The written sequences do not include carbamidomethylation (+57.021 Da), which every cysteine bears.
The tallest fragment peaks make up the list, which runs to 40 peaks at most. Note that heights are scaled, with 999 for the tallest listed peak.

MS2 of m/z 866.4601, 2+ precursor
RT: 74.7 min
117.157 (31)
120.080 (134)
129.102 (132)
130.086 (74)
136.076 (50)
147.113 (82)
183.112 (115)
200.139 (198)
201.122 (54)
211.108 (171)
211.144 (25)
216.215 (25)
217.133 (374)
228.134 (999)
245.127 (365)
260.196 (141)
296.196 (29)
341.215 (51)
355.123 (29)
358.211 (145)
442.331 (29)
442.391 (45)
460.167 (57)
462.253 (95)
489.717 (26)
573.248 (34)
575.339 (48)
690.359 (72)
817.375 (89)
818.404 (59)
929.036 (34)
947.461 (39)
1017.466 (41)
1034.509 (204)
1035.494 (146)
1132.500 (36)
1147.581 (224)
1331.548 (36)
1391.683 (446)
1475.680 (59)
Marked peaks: 147.11 -> y1, 260.20 -> y2, 462.25 -> y4, 575.34 -> y5, 690.36 -> y6, 947.46 -> y8, 1034.51 -> y9, 1147.58 -> y10, 1391.68 -> y12, 228.13 -> b2, 341.22 -> b3, 129.10 -> y1-H2O, 130.09 -> y1-NH3, 1017.47 -> y9-NH3, 211.11 -> b2-NH3, 200.14 -> a2, 183.11 -> internal LS-H2O, 201.12 -> internal LS, 211.14 -> internal LP, 217.13 -> internal PF-CO, 245.13 -> internal PF, 358.21 -> internal LPF, 460.17 -> internal SEQD, 120.08 -> immonium F
First choice: INLPFLSEQDISDLK, near certain, 99%
Mods: none
Molecular formula: C78H126N18O26
Monoisotopic mass: 1730.9091 Da
Bonds covered: 10 of 14

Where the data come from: Cell pellets lysed in SDS/DTT with heating and sonication, FASP digestion with trypsin, desalted; nanoLC on a 50 cm C18 column with a 90 min gradient; Q Exactive data-dependent top-10 HCD. Sample details: material: cell pellet. Proteolysis: trypsin. MS used: Q Exactive.